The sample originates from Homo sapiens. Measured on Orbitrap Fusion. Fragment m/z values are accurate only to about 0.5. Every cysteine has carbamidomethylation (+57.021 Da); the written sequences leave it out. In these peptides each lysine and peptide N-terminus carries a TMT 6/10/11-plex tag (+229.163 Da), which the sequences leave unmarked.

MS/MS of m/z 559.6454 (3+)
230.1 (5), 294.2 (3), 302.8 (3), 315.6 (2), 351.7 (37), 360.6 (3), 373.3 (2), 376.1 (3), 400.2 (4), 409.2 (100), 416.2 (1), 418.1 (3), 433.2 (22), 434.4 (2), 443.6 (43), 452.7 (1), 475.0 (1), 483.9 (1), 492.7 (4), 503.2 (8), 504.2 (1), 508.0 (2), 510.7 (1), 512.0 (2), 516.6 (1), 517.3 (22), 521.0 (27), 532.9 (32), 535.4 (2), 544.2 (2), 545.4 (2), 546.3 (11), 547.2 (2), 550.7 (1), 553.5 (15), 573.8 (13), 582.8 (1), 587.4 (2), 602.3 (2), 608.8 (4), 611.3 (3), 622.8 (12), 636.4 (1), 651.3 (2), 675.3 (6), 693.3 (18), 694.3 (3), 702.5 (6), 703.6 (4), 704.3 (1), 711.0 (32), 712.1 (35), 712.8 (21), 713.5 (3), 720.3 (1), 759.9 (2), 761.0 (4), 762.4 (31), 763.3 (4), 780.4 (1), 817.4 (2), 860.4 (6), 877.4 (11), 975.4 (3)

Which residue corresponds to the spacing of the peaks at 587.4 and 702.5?
Subtraction gives 115.1, which matches the residue mass of aspartate (D) (115.0).

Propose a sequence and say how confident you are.
KDDS[Phospho]FLGK - near certain, 99%

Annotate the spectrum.
| m/z | ion |
|---|---|
| 294.2 | b1++ |
| 351.7 | b2++ |
| 376.1 | y1+ |
| 409.2 | b3++ |
| 433.2 | y2+ |
| 443.6 | b4-H3PO4++ |
| 492.7 | b4++ |
| 517.3 | b5-H3PO4++ |
| 546.3 | y3+ |
| 547.2 | y3+ 13C |
| 553.5 | p-H2O+++ |
| 573.8 | b6-H3PO4++ |
| 587.4 | b1+ |
| 622.8 | b6++ |
| 651.3 | b7++ |
| 693.3 | y4+ |
| 694.3 | y4+ 13C |
| 702.5 | b2+ |
| 762.4 | y5-H3PO4+ |
| 763.3 | y5-H3PO4+ 13C |
| 860.4 | y5+ |
| 877.4 | y6-H3PO4+ |
| 975.4 | y6+ |